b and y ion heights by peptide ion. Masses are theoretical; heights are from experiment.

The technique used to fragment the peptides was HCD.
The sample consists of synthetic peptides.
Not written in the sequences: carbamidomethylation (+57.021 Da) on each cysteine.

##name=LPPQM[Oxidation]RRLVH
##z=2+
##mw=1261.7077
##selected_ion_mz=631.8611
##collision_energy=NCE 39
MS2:
156.077/999 (y1)
211.144/467 (b2)
255.145/105 (y2)
308.197/43 (b3)
340.719/72 (y5^2+)
368.229/74 (y3)
448.250/76 (b7^2+)
504.792/50 (b8^2+)
524.330/168 (y4)
526.793/78 (y8^2+)
554.326/86 (b9^2+)
680.431/60 (y5)

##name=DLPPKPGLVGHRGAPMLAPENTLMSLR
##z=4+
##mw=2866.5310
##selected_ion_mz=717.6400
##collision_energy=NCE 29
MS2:
175.119/440 (y1)
229.118/128 (b2)
326.171/97 (b3)
375.235/151 (y3)
465.933/102 (b14^3+)
498.284/111 (b15^3+)
506.276/341 (y4)
530.776/999 (y9^2+)
541.964/67 (b16^3+)
566.295/128 (y10^2+)
579.659/103 (b17^3+)
586.311/85 (y16^3+)
619.360/222 (y5)
698.396/636 (b14^2+)
720.407/356 (y6)
812.443/835 (b16^2+)
834.450/472 (y7)
868.985/391 (b17^2+)
904.504/689 (b18^2+)
963.493/388 (y8)
1060.546/682 (y9)

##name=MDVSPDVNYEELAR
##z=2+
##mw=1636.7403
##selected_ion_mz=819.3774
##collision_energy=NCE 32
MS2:
175.119/78 (y1)
246.156/36 (y2)
247.075/521 (b2)
346.143/180 (b3)
359.240/68 (y3)
433.175/91 (b4)
488.283/89 (y4)
530.228/7 (b5)
603.293/230 (y10^2+)
617.325/104 (y5)
645.255/12 (b6)
646.810/63 (y11^2+)
744.323/7 (b7)
753.857/6 (y13^2+)
780.389/140 (y6)
894.432/314 (y7)
993.500/279 (y8)
1108.527/165 (y9)
1205.580/999 (y10)
1292.612/312 (y11)
1391.680/49 (y12)
1506.707/28 (y13)

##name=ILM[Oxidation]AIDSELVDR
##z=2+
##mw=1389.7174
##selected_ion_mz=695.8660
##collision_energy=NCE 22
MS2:
175.119/50 (y1)
227.175/226 (b2)
290.146/131 (y2)
374.211/363 (b3)
389.214/89 (y3)
445.248/363 (b4)
502.298/81 (y4)
558.332/294 (b5)
582.782/999 (y10^2+)
631.341/51 (y5)
639.324/344 (y11^2+)
673.359/96 (b6)
718.373/178 (y6)
760.391/23 (b7)
833.400/801 (y7)
889.434/36 (b8)
946.484/340 (y8)
1002.518/47 (b9)
1017.521/537 (y9)
1101.586/51 (b10)
1164.557/372 (y10)
1216.613/12 (b11)
1277.641/17 (y11)

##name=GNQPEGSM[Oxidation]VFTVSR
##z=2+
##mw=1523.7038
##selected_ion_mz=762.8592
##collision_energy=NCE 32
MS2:
172.072/232 (b2)
175.119/59 (y1)
262.151/208 (y2)
300.130/204 (b3)
361.219/108 (y3)
397.183/9 (b4)
462.267/229 (y4)
564.771/11 (y10^2+)
583.247/9 (b6)
609.336/332 (y5)
613.298/999 (y11^2+)
708.404/160 (y6)
817.315/9 (b8)
855.439/96 (y7)
942.471/88 (y8)
999.493/348 (y9)
1128.535/162 (y10)
1225.588/939 (y11)

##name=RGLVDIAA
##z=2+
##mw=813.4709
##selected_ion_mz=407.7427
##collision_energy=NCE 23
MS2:
161.092/251 (y2)
213.645/3 (b4^2+)
271.158/24 (b5^2+)
274.176/4 (y3)
327.214/10 (b3)
327.700/36 (b6^2+)
363.219/21 (b7^2+)
389.203/1 (y4)
426.282/28 (b4)
541.309/859 (b5)
654.393/999 (b6)
725.430/233 (b7)

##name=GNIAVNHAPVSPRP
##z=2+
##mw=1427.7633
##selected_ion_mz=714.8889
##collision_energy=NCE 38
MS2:
116.071/26 (y1)
172.072/411 (b2)
272.172/21 (y2)
285.156/546 (b3)
356.193/288 (b4)
369.224/116 (y3)
430.741/64 (y8^2+)
455.261/58 (b5)
456.257/117 (y4)
487.762/38 (y9^2+)
555.325/83 (y5)
569.304/18 (b6)
572.815/67 (y11^2+)
629.357/18 (y12^2+)
652.378/999 (y6)
657.357/21 (b13^2+)
706.363/157 (b7)
723.415/541 (y7)
777.400/83 (b8)
860.474/369 (y8)
974.517/533 (y9)
1073.585/254 (y10)
1144.622/224 (y11)

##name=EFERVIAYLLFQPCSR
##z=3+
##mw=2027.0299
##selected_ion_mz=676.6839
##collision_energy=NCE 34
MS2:
175.119/71 (y1)
260.121/93 (y4^2+)
262.151/44 (y2)
277.118/9 (b2)
387.711/8 (b6^2+)
422.182/48 (y3)
423.229/38 (b7^2+)
454.226/9 (y7^2+)
504.761/61 (b8^2+)
519.234/999 (y4)
561.303/13 (b9^2+)
562.262/27 (b4)
647.293/302 (y5)
661.330/25 (b5)
774.414/57 (b6)
794.361/699 (y6)
845.452/277 (b7)
876.467/9 (y14^2+)
907.445/322 (y7)
1008.515/476 (b8)
1020.530/51 (y8)
1121.599/444 (b9)
1183.593/14 (y9)
1234.683/162 (b10)
1254.630/9 (y10)
1381.751/26 (b11)
1509.810/14 (b12)

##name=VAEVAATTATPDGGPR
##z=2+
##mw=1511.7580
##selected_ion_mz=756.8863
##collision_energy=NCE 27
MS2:
171.113/240 (b2)
300.155/896 (b3)
386.215/232 (y4)
399.224/290 (b4)
470.261/310 (b5)
541.298/288 (b6)
598.294/659 (y6)
642.346/83 (b7)
671.833/31 (y14^2+)
699.342/684 (y7)
743.393/39 (b8)
770.379/726 (y8)
814.430/47 (b9)
871.427/799 (y9)
972.474/999 (y10)
1043.512/894 (y11)
1114.549/699 (y12)
1213.617/145 (y13)

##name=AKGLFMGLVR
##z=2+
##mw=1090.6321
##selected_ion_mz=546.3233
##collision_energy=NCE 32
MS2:
175.119/69 (y1)
200.139/220 (b2)
257.161/50 (b3)
274.187/18 (y2)
361.705/4 (y6^2+)
370.245/37 (b4)
387.271/9 (y3)
444.293/118 (y4)
510.805/244 (y9^2+)
517.313/17 (b5)
575.333/186 (y5)
648.354/12 (b6)
705.375/11 (b7)
722.402/403 (y6)
818.459/11 (b8)
835.486/115 (y7)
892.507/999 (y8)
917.528/5 (b9)
1020.602/5 (y9)

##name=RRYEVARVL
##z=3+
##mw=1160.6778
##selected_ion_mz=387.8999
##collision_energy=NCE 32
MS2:
132.102/361 (y1)
157.108/184 (b2^2+)
231.170/94 (y2)
303.161/474 (b4^2+)
352.696/157 (b5^2+)
387.271/350 (y3)
458.309/999 (y4)
466.265/37 (b7^2+)
503.296/59 (y8^2+)
557.377/726 (y5)
686.420/181 (y6)
775.421/55 (b6)
849.483/168 (y7)